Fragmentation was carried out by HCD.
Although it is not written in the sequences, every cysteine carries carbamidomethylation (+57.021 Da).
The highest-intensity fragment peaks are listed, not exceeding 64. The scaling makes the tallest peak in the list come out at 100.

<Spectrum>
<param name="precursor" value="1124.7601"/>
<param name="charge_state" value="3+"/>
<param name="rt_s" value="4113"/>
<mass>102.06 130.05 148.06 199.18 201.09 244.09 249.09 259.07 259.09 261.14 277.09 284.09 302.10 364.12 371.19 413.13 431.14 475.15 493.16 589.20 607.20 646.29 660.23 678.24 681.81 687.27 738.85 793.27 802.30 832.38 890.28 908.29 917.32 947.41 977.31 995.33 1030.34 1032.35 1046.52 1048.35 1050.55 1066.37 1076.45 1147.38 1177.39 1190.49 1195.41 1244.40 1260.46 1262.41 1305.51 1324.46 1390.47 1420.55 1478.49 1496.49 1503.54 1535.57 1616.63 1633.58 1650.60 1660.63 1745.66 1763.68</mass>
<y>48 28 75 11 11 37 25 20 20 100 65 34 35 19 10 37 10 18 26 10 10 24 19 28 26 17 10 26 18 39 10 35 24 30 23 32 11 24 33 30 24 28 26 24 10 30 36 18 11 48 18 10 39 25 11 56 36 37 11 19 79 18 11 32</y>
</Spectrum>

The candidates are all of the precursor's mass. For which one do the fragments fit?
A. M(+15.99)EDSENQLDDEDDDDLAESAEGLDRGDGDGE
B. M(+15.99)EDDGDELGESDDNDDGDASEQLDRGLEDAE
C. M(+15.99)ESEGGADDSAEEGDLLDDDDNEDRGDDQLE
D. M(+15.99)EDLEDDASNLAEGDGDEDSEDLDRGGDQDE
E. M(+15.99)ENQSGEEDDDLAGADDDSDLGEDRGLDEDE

C
For the b and y ions, the match counts are 3 for A, 2 for B, 23 for C, 2 for D and 2 for E.

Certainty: 99%
Ion assignments: 261.14 [y2], 1650.60 [y14], 148.06 [y1], 277.09 [b2], 1496.49 [b15], 102.06 [imm(E)], 832.38 [y7], 1535.57 [y13], 244.09 [int(NE)], 1195.41 [b12], 302.10 [int(ADD)], 908.29 [b9], 995.33 [b10], 1763.68 [y15], 947.41 [y8], 1190.49 [y10], 1048.35 [b11-H2O], 1066.37 [b11], 678.24 [b7], 130.05 [y1-H2O], 1076.45 [y9], 493.16 [b4], 793.27 [b8], 1420.55 [y12], 249.09 [a2], 977.31 [b10-H2O], 259.07 [b2-H2O], 259.09 [int(EE)], 364.12 [b3], 1633.58 [y14-NH3], 660.23 [b7-H2O], 1305.51 [y11], 475.15 [b4-H2O], 201.09 [int(AE)], 1260.46 [b13-CH4SO], 1478.49 [b15-H2O], 1745.66 [y15-H2O], 607.20 [b6], 371.19 [y3-H2O], 431.14 [int(EEGD)], 1177.39 [b12-H2O], 890.28 [b9-H2O], 1324.46 [b13]